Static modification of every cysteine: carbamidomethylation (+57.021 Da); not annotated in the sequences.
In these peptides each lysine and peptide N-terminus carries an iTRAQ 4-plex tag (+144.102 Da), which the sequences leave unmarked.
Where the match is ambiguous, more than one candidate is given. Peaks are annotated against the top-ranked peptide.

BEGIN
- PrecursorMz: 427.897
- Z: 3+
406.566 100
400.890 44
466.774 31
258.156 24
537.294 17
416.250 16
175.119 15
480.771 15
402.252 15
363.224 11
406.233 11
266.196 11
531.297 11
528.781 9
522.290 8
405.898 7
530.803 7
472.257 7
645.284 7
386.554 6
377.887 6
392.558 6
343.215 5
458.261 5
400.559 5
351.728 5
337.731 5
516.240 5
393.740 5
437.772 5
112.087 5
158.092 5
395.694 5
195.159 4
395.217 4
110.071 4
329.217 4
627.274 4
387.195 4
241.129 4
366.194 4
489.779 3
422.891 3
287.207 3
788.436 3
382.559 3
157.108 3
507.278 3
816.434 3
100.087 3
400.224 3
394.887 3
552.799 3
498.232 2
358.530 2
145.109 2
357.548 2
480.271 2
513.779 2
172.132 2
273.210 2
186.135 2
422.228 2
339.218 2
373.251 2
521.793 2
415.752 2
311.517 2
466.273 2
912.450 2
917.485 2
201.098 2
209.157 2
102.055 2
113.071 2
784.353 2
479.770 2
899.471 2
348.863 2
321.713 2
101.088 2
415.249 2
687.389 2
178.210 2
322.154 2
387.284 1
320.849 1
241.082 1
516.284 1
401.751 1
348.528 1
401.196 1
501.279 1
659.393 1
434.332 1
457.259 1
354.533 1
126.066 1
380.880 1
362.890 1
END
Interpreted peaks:
102.055,immonium E
112.087,immonium R-NH3
145.109,tag ion
157.108,y1-H2O
158.092,y1-NH3
175.119,y1
209.157,b1²⁺
258.156,y2-CH4SO
287.207,b2²⁺
322.154,y2
343.215,b3-NH3²⁺
351.728,b3²⁺
406.566,parent-CH4SO³⁺
416.250,b4²⁺
422.228,parent-NH3³⁺
472.257,b5-NH3²⁺
480.771,b5²⁺
516.240,y4-CH4SO
645.284,y5-CH4SO
Candidate: KREEEM(+15.99)R [0.90]
Formula: C46[13C]6H92N16[15N]2O17S; Theoretical neutral mass: 1280.6751 Da; Matched intensity: 38%; Bond coverage: 6 of 6; Protein: Transmembrane emp24 domain-containing protein 10 (Tmed10, Q9D1D4); Species: Mus musculus; Neutral mass: 1280.669 Da; Order not shown by the fragments: none

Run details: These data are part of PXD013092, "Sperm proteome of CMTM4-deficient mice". The sample was taken from Mus musculus. Recorded for this sample: material: sperm; itraq mix: Cmtm4 knockout and wild type. Digested with trypsin. The measurements were made on Q Exactive.